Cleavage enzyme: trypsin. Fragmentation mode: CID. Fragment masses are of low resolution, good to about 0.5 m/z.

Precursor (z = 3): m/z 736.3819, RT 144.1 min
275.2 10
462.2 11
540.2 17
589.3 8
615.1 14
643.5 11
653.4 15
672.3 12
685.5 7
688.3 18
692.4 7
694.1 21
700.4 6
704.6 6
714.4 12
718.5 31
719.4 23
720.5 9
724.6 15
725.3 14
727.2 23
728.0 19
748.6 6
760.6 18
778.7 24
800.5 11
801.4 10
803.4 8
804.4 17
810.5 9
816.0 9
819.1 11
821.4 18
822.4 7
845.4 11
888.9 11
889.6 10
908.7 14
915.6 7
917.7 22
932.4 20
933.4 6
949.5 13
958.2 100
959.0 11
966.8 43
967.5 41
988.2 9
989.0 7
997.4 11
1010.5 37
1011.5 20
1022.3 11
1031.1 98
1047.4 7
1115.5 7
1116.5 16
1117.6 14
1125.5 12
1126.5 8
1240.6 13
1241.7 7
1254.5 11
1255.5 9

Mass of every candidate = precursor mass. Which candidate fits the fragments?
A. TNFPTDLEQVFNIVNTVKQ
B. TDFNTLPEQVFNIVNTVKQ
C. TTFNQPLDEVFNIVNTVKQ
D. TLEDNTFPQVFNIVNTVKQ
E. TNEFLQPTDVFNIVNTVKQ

Answer: D, TLEDNTFPQVFNIVNTVKQ. Matched b and y ion counts: 6 for A, 7 for B, 7 for C, 10 for D and 7 for E.

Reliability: 0.98
Marked peaks:
275.2 y2
589.3 y5
688.3 y6
915.6 y8
694.1 y12 2+
932.4 y16 2+
997.4 y17 2+
821.4 b7
760.6 b13 2+
917.7 b16 2+
966.8 b17 2+
1031.1 b18 2+
803.4 b7-H2O
804.4 b7-NH3
958.2 b17-H2O 2+
1022.3 b18-H2O 2+
822.4 b7 isotope